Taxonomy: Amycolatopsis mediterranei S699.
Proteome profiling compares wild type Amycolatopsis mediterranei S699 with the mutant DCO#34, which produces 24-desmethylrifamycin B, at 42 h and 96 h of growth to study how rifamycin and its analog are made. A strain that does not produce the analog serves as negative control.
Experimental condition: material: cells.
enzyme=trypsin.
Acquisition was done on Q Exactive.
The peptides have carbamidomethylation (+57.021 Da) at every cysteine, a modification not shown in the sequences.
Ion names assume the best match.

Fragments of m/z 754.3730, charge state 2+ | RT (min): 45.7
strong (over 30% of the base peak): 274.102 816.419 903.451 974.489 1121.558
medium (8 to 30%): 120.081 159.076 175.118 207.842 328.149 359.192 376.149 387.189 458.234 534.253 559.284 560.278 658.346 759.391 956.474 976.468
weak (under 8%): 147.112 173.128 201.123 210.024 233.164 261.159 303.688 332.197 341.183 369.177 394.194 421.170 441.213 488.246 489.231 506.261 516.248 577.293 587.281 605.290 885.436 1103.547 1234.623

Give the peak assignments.
175.118 → y1+
458.234 → y4+
559.284 → y5+
658.346 → y6+
759.391 → y7+
816.419 → y8+
903.451 → y9+
974.489 → y10+
1121.558 → y11+
1234.623 → y12+
159.076 → b2+
274.102 → b3+
387.189 → b4+
534.253 → b5+
605.290 → b6+
441.213 → y4-NH3+
885.436 → y9-H2O+
956.474 → y10-H2O+
1103.547 → y11-H2O+
369.177 → b4-H2O+
516.248 → b5-H2O+
587.281 → b6-H2O+
359.192 → a4+
506.261 → a5+
577.293 → a6+
173.128 → int TV-CO
201.123 → int TV
233.164 → int LF-CO
261.159 → int LF
332.197 → int LFA
120.081 → imm(F)

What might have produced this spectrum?
TGDLFASGTVTGPER [almost certain]

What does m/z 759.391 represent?
The signal at m/z 759.391 is annotated y7+: the last 7 residues (TVTGPER), charge 1+.

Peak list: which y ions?
y1, y4, y5, y6, y7, y8, y9, y10, y11 and y12.